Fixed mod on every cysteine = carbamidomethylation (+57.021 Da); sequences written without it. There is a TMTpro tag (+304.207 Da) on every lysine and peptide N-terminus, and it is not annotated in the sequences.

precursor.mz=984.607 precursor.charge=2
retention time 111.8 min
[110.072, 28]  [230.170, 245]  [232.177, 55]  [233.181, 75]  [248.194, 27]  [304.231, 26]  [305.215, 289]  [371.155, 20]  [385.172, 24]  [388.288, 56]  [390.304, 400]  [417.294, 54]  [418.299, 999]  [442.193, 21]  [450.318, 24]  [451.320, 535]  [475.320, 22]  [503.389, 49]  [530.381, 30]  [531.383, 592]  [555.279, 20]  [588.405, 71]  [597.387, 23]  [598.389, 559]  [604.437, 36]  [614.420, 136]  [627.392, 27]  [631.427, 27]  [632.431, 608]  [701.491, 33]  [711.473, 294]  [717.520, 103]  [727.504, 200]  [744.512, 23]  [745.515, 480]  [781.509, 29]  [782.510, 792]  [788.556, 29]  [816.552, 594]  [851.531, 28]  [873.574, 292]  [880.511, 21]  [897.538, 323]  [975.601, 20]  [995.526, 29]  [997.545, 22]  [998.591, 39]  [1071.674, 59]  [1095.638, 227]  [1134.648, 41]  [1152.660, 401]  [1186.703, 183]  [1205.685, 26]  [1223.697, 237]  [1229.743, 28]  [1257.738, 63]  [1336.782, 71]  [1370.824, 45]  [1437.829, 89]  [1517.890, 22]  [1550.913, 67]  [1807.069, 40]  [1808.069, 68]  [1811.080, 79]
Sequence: IITLAGPTN[Deamidated]AIFK (confidence 0.99)
Modifications: deamidation on N9; Molecular formula: C80[13C]14H156N16[15N]4O24; Monoisotopic mass: 1967.1952 Da; Matched intensity: 88%; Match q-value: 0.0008; Measured neutral mass: 1967.199 Da
Fragment ions:
[110.072, 28](n/a)  [230.170, 245](n/a)  [232.177, 55](n/a)  [233.181, 75](n/a)  [248.194, 27](n/a)  [304.231, 26](n/a)  [305.215, 289](whole tag)  [371.155, 20](internal GPTN[Deamidated])  [385.172, 24](internal PTN[Deamidated]A)  [388.288, 56](n/a)  [390.304, 400](a1)  [417.294, 54](n/a)  [418.299, 999](b1)  [442.193, 21](n/a)  [450.318, 24](n/a)  [451.320, 535](y1)  [475.320, 22](n/a)  [503.389, 49](a2)  [530.381, 30](n/a)  [531.383, 592](b2)  [555.279, 20](n/a)  [588.405, 71](n/a)  [597.387, 23](n/a)  [598.389, 559](y2)  [604.437, 36](a3)  [614.420, 136](b3-H2O)  [627.392, 27](n/a)  [631.427, 27](n/a)  [632.431, 608](b3)  [701.491, 33](n/a)  [711.473, 294](y3)  [717.520, 103](a4)  [727.504, 200](b4-H2O)  [744.512, 23](n/a)  [745.515, 480](b4)  [781.509, 29](n/a)  [782.510, 792](y4)  [788.556, 29](a5)  [816.552, 594](b5)  [851.531, 28](n/a)  [873.574, 292](b6)  [880.511, 21](y5-NH3)  [897.538, 323](y5)  [975.601, 20](precursor-H2O++)  [995.526, 29](n/a)  [997.545, 22](n/a)  [998.591, 39](y6)  [1071.674, 59](b8)  [1095.638, 227](y7)  [1134.648, 41](y8-H2O)  [1152.660, 401](y8)  [1186.703, 183](b9)  [1205.685, 26](y9-H2O)  [1223.697, 237](y9)  [1229.743, 28](a10)  [1257.738, 63](b10)  [1336.782, 71](y10)  [1370.824, 45](b11)  [1437.829, 89](y11)  [1517.890, 22](b12)  [1550.913, 67](y12)  [1807.069, 40](n/a)  [1808.069, 68](n/a)  [1811.080, 79](n/a)

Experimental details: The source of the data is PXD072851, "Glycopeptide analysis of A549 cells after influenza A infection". The sample: organism: Homo sapiens; influenza A virus; strain: A549; material: cells; fraction: F13. For digestion, trypsin was used. Method used for fragmentation: HCD.